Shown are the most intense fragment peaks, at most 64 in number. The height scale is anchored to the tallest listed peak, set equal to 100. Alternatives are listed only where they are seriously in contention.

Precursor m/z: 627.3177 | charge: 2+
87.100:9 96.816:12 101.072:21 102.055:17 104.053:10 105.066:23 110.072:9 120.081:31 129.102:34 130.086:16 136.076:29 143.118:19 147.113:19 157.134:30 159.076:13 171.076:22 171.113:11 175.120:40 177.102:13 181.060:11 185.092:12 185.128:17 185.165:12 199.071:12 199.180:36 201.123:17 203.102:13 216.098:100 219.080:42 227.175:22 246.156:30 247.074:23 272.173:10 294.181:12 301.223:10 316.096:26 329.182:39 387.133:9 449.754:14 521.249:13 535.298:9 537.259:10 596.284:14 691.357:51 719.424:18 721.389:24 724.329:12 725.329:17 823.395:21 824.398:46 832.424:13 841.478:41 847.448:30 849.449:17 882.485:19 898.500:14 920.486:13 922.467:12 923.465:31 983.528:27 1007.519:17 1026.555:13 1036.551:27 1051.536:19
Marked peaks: 175.120 is y1 +R; 521.249 is y4 +SVC(cam); 691.357 is y6 +GL; 847.448 is y8 +GV; 1051.536 is y10 +GF; 203.102 is b2 +TT; 185.092 is b2-H2O; 120.081 is immonium F
First choice: TTGFGVGLSVC(cam)R - 90%
Modifications: carbamidomethylation on C11
Theoretical neutral mass: 1252.6234 Da
Mass error: -2.0 ppm
Matched intensity: 15%
Bond coverage: 5 of 11
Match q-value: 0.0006

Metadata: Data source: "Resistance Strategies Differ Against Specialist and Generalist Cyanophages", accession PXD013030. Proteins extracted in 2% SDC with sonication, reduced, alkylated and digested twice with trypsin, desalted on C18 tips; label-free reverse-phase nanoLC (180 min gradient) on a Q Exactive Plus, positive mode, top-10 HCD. Protease for the digest: trypsin. Fragmentation: HCD.